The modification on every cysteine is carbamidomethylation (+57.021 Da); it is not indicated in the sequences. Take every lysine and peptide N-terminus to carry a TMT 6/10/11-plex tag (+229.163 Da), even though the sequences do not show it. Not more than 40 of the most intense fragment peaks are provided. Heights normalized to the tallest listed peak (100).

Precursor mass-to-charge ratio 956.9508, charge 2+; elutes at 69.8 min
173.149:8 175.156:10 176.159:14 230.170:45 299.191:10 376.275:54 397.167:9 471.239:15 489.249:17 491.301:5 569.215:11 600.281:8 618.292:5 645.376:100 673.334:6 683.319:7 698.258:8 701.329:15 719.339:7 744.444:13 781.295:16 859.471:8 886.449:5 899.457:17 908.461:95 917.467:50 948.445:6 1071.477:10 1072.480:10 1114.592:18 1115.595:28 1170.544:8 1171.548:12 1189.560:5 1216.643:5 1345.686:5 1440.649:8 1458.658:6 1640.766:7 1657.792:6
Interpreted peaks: y4 645.376; y1 376.275; intact tag 230.170; y9 1114.592; b5-H2O 781.295; b3-H3PO4 471.239; b5-H3PO4 701.329; y5 744.444; b3 569.215; b9-H3PO4 iso1 1072.480; b9-H3PO4 1071.477; b1 397.167; b4-H3PO4 600.281; b10-H3PO4 1170.544; b4 698.258; y2 491.301
Best candidate: S(+79.97)GDETPGSEVPGDK, probability 0.99
Chemical formula: C71[13C]8H128N17[15N]2O33P; Monoisotopic mass: 1911.8869 Da; Bonds covered: 8 of 13; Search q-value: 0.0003; Protein match: Heterogeneous nuclear ribonucleoprotein U-like protein 2 (HNRNPUL2, Q1KMD3)

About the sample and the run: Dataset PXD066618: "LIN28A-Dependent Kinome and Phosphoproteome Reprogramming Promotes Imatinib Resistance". Organism of origin: Homo sapiens. Experimental condition: material: cells; medium: IMDM with GlutaMAX and 10% fetal bovine serum; extract: pSer/pThr phosphopeptides (Ti4+-IMAC). The protein sample was treated with trypsin for digestion. Instrument: Q Exactive Plus, HCD.